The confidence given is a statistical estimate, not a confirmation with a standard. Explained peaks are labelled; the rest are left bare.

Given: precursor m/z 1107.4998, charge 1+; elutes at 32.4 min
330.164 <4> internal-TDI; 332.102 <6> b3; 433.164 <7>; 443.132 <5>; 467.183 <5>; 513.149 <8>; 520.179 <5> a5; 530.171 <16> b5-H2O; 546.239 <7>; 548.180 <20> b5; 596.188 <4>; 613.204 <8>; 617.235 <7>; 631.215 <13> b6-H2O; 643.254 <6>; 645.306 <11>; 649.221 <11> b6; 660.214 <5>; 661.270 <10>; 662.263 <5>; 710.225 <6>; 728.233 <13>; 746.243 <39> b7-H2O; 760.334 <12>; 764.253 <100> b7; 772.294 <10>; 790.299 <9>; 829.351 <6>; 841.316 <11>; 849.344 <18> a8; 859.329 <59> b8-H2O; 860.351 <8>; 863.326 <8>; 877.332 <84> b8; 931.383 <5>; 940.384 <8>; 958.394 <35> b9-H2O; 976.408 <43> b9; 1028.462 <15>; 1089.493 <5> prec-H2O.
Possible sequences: {"SEDSETDIVL": 0.99}
Calculated monoisotopic mass: 1106.4979 Da; Intensity explained: 70%; Cleavages seen: 6 of 9; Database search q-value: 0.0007; Protein match: Nucleolar GTP-binding protein 2 (GNL2, Q13823); Position in protein: 369-378; Measured neutral mass: 1106.493 Da; Order taken from the database: S1-D3, S4-E5

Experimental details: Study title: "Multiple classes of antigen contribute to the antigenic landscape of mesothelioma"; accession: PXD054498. The biological source of the sample is Homo sapiens. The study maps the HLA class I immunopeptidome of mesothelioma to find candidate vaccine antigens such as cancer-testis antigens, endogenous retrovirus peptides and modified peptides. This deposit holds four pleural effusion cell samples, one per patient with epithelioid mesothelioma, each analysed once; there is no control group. Experimental condition: material: pleural effusion cells; clinical group: epithelioid malignant pleural mesothelioma; extract: HLA class I peptides (W6/32 immunoprecipitation). The peptides were not produced by a protease digestion step. Acquisition was done on Bruker Daltonics timsTOF series.